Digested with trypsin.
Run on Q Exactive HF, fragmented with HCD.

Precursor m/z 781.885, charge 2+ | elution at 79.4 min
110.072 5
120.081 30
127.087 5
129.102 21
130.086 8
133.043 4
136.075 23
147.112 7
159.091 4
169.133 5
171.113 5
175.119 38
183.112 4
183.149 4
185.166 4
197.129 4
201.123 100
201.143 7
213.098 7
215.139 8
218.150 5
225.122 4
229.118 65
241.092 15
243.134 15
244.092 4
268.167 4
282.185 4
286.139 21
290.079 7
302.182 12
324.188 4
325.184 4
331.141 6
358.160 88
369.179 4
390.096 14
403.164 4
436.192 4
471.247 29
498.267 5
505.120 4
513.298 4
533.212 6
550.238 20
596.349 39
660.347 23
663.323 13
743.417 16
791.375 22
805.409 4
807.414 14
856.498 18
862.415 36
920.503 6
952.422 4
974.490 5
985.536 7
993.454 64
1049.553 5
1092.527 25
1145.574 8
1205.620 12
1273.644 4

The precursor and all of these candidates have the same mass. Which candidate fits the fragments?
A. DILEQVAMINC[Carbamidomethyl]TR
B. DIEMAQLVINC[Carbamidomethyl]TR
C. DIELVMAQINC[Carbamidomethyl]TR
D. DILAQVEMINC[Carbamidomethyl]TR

Answer: C, DIELVMAQINC[Carbamidomethyl]TR. b and y ion matches: 7 for A, 7 for B, 12 for C and 5 for D.

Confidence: confident, 99%
Ions assigned: 133.043 imm. C(cam), 175.119 y1, 201.123 a2, 215.139 internal IE-CO, 225.122 internal IE-H2O, 229.118 b2, 243.134 internal IE, 331.141 internal MAQ, 358.160 b3, 436.192 y3, 471.247 b4, 533.212 y4-NH3, 550.238 y4, 663.323 y5, 791.375 y6, 862.415 y7, 993.454 y8, 1092.527 y9, 1205.620 y10